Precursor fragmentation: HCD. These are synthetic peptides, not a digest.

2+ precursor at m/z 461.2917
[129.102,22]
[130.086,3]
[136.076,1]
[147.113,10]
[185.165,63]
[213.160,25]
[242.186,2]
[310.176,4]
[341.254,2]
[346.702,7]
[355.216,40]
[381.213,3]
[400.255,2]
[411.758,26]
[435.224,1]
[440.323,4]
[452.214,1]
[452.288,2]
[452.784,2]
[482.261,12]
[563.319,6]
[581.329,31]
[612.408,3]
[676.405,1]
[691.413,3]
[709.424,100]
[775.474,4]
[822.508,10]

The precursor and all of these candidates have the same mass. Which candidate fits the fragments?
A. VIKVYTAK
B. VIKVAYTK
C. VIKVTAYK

Select C (VIKVTAYK).

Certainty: very strong
What each peak is: 129.10 -> y1-H2O; 130.09 -> y1-NH3; 136.08 -> immonium Y; 147.11 -> y1; 185.17 -> a2; 213.16 -> b2; 242.19 -> int(IK); 310.18 -> y2; 341.25 -> b3; 346.70 -> y6-NH3 2+; 355.22 -> y6 2+; 381.21 -> y3; 400.26 -> int(KVTA); 411.76 -> y7 2+; 435.22 -> int(VTAY); 440.32 -> b4; 452.29 -> prec-H2O 2+; 482.26 -> y4; 563.32 -> y5-H2O; 581.33 -> y5; 612.41 -> b6; 691.41 -> y6-H2O; 709.42 -> y6; 775.47 -> b7; 822.51 -> y7